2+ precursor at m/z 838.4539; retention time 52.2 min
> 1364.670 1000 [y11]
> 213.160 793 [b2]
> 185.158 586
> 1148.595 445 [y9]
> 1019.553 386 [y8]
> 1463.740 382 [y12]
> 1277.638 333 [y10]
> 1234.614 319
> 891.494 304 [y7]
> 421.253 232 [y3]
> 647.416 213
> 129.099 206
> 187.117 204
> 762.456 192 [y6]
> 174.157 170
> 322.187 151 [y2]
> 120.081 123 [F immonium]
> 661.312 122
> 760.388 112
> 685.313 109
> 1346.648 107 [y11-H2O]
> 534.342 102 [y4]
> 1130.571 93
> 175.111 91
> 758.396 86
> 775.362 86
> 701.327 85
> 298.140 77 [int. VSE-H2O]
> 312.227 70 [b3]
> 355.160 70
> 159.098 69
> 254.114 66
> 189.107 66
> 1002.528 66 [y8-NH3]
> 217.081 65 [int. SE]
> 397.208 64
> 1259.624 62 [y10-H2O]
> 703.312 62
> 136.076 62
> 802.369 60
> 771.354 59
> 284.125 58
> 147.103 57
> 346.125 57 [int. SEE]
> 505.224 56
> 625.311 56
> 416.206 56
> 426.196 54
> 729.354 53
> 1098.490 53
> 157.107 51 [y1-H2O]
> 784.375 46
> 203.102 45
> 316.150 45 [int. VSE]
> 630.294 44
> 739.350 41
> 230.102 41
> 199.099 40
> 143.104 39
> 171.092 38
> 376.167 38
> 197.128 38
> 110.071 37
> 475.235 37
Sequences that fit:
#1 VLVSEEQEDLIVFR | 0.90
Molecular formula: C75H122N18O25; Theoretical neutral mass: 1674.8829 Da; Precursor error: +6.2 ppm; Explained intensity: 56%; Bonds covered: 10 of 13; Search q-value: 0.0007; Residues whose order the peaks leave open: V1-L2, D9-L10, F13-R14

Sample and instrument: The protease used was trypsin.